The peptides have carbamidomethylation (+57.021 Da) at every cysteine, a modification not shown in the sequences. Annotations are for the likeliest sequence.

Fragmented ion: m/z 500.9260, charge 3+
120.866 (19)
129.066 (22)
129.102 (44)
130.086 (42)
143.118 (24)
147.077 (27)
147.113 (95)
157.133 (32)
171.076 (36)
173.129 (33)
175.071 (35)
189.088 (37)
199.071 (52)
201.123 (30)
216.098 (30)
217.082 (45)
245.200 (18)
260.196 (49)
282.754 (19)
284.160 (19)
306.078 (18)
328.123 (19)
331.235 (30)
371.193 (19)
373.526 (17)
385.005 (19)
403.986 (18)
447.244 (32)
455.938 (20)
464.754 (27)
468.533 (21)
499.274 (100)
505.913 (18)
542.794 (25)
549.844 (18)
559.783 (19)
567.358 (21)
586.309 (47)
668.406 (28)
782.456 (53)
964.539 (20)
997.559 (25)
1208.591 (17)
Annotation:
y9++	499.274
y1+	147.113
y7+	782.456
b2-H2O+	199.071
y2+	260.196
y11++	586.309
b2+	217.082
y1-H2O+	129.102
y1-NH3+	130.086
a2+	189.088
SS internal	175.071
SI-CO internal	173.129
y8-NH3++	447.244
y3+	331.235
SQ internal	216.098
SI internal	201.123
y6+	668.406
SS-CO internal	147.077
y10++	542.794
y9+	997.559
y5+	567.358
Suggested sequence: ESISSSQNTHVALK
Confidence: high, 99%
Not ruled out: none
Mods: none
Monoisotopic mass: 1499.7580 Da
Precursor mass error: -1.2 ppm
Share of listed intensity explained: 66%
From protein: Transportin-3 (LOC113497709, A0A7E5VXY6)
Measured neutral mass: 1499.756 Da
Stretches of unproven order: E1-S2, S6-Q7, H10-V11

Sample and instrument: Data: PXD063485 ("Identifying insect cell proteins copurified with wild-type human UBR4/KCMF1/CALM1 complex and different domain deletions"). The sample originates from Trichoplusia ni. Conditions of this sample: strain: High Five cells; material: purified recombinant human UBR4/KCMF1/CALM1 complex with copurified insect proteins; extract: HisTrap affinity and size-exclusion purification. Protein cleavage by trypsin. Instrument used: Orbitrap Exploris 480. Fragmentation used: HCD.